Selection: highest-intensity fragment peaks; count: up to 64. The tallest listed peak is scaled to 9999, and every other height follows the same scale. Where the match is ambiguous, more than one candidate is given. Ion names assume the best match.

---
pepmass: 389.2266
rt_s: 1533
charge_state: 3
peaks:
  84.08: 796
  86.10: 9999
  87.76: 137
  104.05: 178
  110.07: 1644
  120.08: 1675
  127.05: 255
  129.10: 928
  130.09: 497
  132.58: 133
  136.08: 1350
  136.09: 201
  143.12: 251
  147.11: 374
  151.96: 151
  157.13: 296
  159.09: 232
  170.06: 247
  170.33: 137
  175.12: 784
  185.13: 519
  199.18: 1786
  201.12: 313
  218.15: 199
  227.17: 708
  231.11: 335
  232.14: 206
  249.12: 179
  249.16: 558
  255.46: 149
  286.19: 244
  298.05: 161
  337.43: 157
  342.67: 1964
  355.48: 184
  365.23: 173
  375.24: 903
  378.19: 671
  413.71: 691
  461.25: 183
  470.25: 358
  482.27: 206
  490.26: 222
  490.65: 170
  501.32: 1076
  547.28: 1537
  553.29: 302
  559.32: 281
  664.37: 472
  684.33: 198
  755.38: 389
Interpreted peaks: {"86.10": "L/I immonium", "110.07": "H immonium", "157.13": "IA-CO internal", "175.12": "y1", "185.13": "IA internal", "199.18": "a2", "201.12": "SL internal", "227.17": "b2", "342.67": "y6(2+)", "375.24": "y3", "378.19": "y7(2+)", "413.71": "y8(2+)", "461.25": "y9-H2O(2+)", "470.25": "y9(2+)", "490.26": "y4", "547.28": "y5", "684.33": "y6", "755.38": "y7"}
Ranked matches: {"ILIAAHGN(+0.98)SLR": "secure"}
PTMs: deamidation on N8 | Chemical formula: C51H88N16O15 | Theoretical neutral mass: 1164.6615 Da | Precursor mass error: -3.0 ppm | Share of listed intensity explained: 65% | Bond coverage: 8 of 10 | Neutral mass: 1164.658 Da

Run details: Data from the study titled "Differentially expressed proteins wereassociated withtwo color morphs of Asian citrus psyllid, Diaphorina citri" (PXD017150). Derived from Diaphorina citri. The study compares protein profiles of blue and non-blue (gray and yellow) color morphs of the Asian citrus psyllid, which differ in flight capacity and in how efficiently they transmit the Huanglongbing-associated bacterium. It also asks how infection with that bacterium changes the abundance of immunity-related proteins in each morph. For digestion, trypsin was used. For these measurements the instrument was Q Exactive.